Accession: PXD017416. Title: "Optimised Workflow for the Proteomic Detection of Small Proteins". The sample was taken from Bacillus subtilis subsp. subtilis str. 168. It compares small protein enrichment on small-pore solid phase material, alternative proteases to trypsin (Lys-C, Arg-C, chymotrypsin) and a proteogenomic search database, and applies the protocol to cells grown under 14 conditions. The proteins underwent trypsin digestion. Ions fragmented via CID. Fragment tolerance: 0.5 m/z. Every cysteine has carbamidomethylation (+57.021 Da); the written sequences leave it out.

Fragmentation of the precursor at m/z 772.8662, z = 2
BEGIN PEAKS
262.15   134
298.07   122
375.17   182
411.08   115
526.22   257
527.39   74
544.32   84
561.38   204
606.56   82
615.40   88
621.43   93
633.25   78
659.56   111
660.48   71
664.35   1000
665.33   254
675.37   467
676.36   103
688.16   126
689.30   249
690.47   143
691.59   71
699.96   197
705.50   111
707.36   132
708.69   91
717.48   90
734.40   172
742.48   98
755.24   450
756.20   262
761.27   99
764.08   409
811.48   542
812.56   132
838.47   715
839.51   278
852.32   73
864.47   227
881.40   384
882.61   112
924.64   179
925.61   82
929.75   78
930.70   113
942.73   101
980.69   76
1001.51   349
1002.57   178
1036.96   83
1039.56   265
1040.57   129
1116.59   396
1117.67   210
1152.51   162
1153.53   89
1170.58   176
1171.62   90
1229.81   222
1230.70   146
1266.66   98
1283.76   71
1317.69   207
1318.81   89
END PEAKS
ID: EWLDYYNWLSR
Match confidence: good
Monoisotopic mass: 1543.7096 Da
Precursor mass error: +5.3 ppm
Source protein: Putative HTH-type transcriptional regulator YvaV (yvaV, C0SPB8)
Protein positions: 150-160
Taxon: Bacillus subtilis
Measured neutral mass: 1543.718 Da
Residues whose order the peaks leave open: S10-R11
Matched peaks: {"y2+": 262.15, "b2-H2O+": 298.07, "y3+": 375.17, "b4-H2O+": 526.22, "b4-H2O+ isotope": 527.39, "b4+": 544.32, "y4+": 561.38, "y9++": 615.40, "y5+": 675.37, "y5+ isotope": 676.36, "b5-H2O+": 689.30, "b5-H2O+ isotope": 690.47, "b5+": 707.36, "y10++": 708.69, "p-H2O++": 764.08, "y6+": 838.47, "y6+ isotope": 839.51, "b6-H2O+": 852.32, "y7+": 1001.51, "y7+ isotope": 1002.57, "y8+": 1116.59, "y8+ isotope": 1117.67, "b8-H2O+": 1152.51, "b8+": 1170.58, "b8+ isotope": 1171.62, "b9-NH3+": 1266.66, "b9+": 1283.76}